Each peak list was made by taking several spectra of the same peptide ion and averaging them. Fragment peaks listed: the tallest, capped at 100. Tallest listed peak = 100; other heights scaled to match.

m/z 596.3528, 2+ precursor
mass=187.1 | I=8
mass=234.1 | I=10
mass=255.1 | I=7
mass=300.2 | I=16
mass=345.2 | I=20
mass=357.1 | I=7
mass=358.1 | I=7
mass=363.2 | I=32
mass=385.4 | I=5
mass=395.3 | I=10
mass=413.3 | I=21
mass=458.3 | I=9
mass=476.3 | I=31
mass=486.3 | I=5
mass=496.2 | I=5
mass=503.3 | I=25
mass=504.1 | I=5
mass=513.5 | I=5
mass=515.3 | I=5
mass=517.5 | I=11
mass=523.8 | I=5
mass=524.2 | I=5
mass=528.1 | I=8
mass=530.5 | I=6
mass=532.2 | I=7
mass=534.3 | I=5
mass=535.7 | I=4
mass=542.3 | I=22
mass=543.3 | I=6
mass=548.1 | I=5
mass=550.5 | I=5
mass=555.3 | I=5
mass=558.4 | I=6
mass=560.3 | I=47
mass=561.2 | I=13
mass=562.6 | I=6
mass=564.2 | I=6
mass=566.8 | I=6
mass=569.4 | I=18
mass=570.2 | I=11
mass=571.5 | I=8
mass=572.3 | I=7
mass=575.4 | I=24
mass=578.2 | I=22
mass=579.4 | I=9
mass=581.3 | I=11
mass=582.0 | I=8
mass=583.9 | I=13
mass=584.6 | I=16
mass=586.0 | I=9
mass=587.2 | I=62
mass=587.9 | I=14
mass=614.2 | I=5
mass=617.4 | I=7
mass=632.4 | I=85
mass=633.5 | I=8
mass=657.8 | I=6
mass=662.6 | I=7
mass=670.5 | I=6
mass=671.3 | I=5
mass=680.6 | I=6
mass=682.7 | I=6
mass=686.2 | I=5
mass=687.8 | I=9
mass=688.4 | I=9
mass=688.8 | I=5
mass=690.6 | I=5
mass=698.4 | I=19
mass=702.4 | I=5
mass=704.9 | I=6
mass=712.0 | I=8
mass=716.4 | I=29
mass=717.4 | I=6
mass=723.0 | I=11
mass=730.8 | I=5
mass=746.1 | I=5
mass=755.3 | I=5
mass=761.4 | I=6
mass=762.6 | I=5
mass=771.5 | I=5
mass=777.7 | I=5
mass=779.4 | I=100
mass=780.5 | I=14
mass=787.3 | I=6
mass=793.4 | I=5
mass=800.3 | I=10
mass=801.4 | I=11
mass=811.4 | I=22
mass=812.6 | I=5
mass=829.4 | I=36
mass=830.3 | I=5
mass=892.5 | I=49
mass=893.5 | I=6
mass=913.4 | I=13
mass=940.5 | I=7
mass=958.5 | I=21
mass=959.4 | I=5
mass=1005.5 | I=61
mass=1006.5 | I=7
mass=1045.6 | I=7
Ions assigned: 234.1 is y2, 363.2 is y3, 476.3 is y4, 575.4 is y5, 632.4 is y6, 779.4 is y7, 892.5 is y8, 1005.5 is y9, 503.3 is y9^2, 187.1 is b2, 300.2 is b3, 413.3 is b4, 560.3 is b5, 617.4 is b6, 716.4 is b7, 829.4 is b8, 958.5 is b9, 1045.6 is b10, 345.2 is y3-18, 458.3 is y4-18, 558.4 is y5-17, 761.4 is y7-18, 395.3 is b4-18, 542.3 is b5-18, 698.4 is b7-18, 811.4 is b8-18, 940.5 is b9-18, 688.4 is a7, 587.2 is precursor-18^2, 543.3 is b5-18 iso1, 561.2 is b5 iso1, 633.5 is y6 iso1, 717.4 is b7 iso1, 780.5 is y7 iso1, 812.6 is b8-18 iso1, 830.3 is b8 iso1, 893.5 is y8 iso1, 959.4 is b9 iso1, 1006.5 is y9 iso1
Proposed sequence: SVILFGVIESK (99%)
Chemical formula: C56H94N12O16
Monoisotopic mass: 1190.6911 Da
Explained intensity: 66%
Backbone bonds with an ion: 9 of 10
From protein: Delta-aminolevulinic acid dehydratase (hem2, P78974)
Residues: 76-86
Species: Schizosaccharomyces pombe
Order not shown by the fragments: S1-V2

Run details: Material from Schizosaccharomyces pombe was analysed. Tandem mass spectra were obtained by CID. Fragment tolerance: 0.5 m/z.